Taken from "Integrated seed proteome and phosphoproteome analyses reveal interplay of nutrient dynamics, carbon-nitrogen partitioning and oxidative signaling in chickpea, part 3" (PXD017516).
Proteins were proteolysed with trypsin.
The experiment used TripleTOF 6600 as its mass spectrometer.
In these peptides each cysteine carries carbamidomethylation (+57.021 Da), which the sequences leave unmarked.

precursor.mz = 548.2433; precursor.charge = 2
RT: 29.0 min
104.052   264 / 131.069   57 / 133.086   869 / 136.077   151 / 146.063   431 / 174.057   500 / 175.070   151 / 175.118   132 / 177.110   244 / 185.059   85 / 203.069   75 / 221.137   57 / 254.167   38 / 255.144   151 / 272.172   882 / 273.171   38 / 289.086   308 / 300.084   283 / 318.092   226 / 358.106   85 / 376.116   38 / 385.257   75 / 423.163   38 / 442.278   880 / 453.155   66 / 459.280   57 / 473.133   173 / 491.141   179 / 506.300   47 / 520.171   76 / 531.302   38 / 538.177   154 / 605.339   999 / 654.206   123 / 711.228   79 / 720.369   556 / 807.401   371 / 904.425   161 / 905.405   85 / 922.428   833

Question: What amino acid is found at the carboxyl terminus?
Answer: Arginine (R)

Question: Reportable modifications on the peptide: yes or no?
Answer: Modified: yes (acetylation on the N-terminus).

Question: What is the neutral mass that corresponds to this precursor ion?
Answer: (m/z − 1.00728) × 2 = 1094.472 Da.

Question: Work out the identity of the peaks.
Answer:
175.118,y1 +R
272.172,y2 +P
385.257,y3 +I
442.278,y4 +G
605.339,y5 +Y
720.369,y6 +D
807.401,y7 +S
922.428,y8 +D
174.057,b1 +[Acetyl]-M
289.086,b2 +D
376.116,b3 +S
491.141,b4 +D
654.206,b5 +Y
711.228,b6 +G
255.144,y2-17
904.425,y8-18
905.405,y8-17
358.106,b3-18
473.133,b4-18
146.063,a1
300.084,DSD-18 internal
318.092,DSD internal
104.052,Imm-M
136.077,Imm-Y

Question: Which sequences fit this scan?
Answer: [Acetyl]-MDSDYGIPR
Match probability: 0.99
Could also be: -

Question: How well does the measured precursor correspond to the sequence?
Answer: The mass error is +1.6 ppm, as the calculated m/z is 548.2424.

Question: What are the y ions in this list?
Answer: y1, y2, y3, y4, y5, y6, y7 and y8.

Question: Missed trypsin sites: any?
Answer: None were missed.